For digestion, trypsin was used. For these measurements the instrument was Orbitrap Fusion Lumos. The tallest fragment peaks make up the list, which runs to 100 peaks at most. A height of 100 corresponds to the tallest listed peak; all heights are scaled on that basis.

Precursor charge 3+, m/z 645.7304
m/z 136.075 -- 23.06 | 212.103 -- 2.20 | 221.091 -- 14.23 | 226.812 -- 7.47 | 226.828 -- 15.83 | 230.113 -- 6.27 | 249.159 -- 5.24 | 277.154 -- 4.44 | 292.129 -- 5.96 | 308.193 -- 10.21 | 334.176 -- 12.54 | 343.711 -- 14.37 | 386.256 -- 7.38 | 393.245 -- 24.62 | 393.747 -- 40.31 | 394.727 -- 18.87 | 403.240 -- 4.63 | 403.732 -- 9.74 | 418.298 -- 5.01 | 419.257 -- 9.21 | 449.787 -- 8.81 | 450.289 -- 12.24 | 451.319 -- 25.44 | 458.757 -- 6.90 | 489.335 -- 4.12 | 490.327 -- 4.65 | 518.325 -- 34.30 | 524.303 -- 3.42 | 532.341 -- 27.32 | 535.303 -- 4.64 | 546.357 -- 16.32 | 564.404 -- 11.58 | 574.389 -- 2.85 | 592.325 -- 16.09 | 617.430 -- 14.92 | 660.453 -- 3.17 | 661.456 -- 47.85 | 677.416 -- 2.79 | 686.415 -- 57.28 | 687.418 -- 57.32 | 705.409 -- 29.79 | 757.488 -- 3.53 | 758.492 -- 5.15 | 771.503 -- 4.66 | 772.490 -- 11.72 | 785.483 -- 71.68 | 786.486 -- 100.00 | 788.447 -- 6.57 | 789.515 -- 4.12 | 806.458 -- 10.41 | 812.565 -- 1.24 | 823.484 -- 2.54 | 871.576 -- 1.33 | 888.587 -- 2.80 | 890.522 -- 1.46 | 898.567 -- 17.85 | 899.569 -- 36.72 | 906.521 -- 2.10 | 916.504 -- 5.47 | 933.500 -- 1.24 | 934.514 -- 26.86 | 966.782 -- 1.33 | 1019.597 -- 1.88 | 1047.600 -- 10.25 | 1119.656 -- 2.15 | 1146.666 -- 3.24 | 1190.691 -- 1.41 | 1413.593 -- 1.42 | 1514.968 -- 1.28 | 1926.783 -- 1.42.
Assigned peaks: 661.456 y3, 705.409 b4, 934.514 b6, 451.319 y1, 592.325 b3, 772.490 y4-17, 564.404 y2, 806.458 b5, 1047.600 b7, 788.447 b5-18, 916.504 b6-18, 771.503 y4-18, 535.303 b2, 789.515 y4, 1146.666 b8, 888.587 y5, 677.416 a4, 906.521 a6, 1019.597 a7
Best hit: (+304.21)-TEGLTQLVQPLK(+304.21)
Assignment confidence: 0.99
PTMs: a TMTpro tag on the N-terminus and a TMTpro tag on K12 | Chemical formula: C75[13C]14H153N17[15N]4O25 | Mass error: -0.2 ppm | Explained intensity: 23% | Bond coverage: 10 of 11 | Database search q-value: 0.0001